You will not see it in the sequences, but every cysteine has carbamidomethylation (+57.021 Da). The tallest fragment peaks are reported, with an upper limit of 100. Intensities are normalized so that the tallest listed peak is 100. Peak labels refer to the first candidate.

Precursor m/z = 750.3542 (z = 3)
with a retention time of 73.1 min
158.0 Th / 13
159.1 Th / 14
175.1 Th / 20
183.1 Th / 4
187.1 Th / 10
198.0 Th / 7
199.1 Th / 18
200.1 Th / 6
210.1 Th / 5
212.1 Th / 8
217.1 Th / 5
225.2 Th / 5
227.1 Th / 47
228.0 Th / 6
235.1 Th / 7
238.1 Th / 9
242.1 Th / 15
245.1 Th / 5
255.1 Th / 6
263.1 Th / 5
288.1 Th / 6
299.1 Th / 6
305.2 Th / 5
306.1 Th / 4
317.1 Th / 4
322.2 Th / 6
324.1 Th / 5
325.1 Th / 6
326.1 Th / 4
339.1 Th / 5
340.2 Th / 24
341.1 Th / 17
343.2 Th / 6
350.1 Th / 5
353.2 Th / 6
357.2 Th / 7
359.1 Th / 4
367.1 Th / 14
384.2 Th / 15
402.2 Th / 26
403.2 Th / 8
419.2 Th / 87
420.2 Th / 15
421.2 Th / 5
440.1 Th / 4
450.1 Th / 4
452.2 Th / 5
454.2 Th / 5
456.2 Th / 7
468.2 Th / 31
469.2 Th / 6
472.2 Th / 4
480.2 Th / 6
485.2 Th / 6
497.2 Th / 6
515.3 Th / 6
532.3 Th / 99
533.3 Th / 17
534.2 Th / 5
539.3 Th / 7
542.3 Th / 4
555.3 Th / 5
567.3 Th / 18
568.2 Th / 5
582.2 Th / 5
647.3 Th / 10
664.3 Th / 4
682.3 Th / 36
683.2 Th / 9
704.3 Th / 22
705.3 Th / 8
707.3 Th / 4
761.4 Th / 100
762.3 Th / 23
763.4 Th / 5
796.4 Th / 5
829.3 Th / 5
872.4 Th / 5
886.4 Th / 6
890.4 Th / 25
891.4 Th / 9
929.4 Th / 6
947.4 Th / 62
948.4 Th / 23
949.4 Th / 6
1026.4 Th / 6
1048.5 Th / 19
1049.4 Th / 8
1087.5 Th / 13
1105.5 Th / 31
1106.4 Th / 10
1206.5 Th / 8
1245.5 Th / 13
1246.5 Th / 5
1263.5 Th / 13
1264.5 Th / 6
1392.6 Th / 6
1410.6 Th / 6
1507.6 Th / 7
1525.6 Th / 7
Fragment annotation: b1 = 158.0, y1 = 175.1, y3^2+ = 210.1, a2 = 227.1, b2-17 = 238.1, b2 = 255.1, y2-17 = 305.2, y2 = 322.2, y5^2+ = 324.1, b3-17 = 367.1, b3 = 384.2, y3-17 = 402.2, y3-17 13C = 403.2, y3 = 419.2, y3 13C = 420.2, b4-17 = 480.2, b4 = 497.2, y4-17 = 515.3, y4 = 532.3, y4 13C = 533.3, y5 = 647.3, y6 = 704.3, y6 13C = 705.3, b6-17 = 707.3, y7 = 761.4, y7 13C = 762.3, y8-18 = 872.4, y8 = 890.4, y8 13C = 891.4, y9-18 = 929.4, y9 = 947.4, y9 13C = 948.4, b9-17 = 1026.4, y10 = 1048.5, y10 13C = 1049.4, y11-18 = 1087.5, y11 = 1105.5, y11 13C = 1106.4, y12 = 1206.5, y13 = 1263.5, y13 13C = 1264.5, y14 = 1410.6
Best match: (carb)-NPELQVDFGTGTGEGGDIPFR
Certainty: 75%
Next best: another sequence or form - 25%

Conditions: Proteolysis: trypsin. The experiment used HCD for fragmentation. MS2 resolution: low (0.5 m/z tolerance).